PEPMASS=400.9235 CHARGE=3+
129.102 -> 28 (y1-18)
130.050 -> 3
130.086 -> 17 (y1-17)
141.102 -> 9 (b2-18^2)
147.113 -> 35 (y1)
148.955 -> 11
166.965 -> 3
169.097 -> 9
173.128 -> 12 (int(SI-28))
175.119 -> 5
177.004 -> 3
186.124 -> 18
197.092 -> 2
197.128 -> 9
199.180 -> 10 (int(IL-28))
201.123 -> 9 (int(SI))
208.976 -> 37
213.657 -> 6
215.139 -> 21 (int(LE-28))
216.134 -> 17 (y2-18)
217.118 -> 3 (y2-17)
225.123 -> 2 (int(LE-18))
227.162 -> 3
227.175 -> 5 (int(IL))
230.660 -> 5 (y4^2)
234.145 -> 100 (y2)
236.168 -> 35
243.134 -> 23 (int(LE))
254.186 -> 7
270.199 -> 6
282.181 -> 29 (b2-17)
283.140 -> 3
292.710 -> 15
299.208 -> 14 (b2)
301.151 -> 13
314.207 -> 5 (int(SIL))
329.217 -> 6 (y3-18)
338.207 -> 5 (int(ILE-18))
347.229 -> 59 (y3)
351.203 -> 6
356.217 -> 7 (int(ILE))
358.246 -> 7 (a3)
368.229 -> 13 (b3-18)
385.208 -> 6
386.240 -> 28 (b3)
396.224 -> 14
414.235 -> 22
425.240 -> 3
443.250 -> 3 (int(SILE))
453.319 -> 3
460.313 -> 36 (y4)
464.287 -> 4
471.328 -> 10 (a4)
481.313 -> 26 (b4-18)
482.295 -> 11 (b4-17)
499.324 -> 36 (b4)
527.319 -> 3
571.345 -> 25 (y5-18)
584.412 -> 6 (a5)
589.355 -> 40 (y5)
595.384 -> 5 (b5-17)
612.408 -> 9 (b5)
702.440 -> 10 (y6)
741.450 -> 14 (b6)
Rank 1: LK[+57.0215]SILEILSK
Reliability: 50%
Also possible: [+57.0215]-LKSILEILSK, 25%
Measured neutral mass: 1199.749 Da

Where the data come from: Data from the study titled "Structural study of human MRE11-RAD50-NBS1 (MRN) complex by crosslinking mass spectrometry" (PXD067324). Organism of origin: Homo sapiens. Sample details: material: purified recombinant MRN complex with ATM and DNA; strain: Expi293F (expression host); treatment: BS3 crosslinking with 80 bp dsDNA, ATP and ATM; extract: in-gel trypsin digest. The enzyme used for digestion was trypsin. The spectra were recorded on Orbitrap Exploris 480. Fragments with a clear isotope pattern were recalculated as singly charged ions.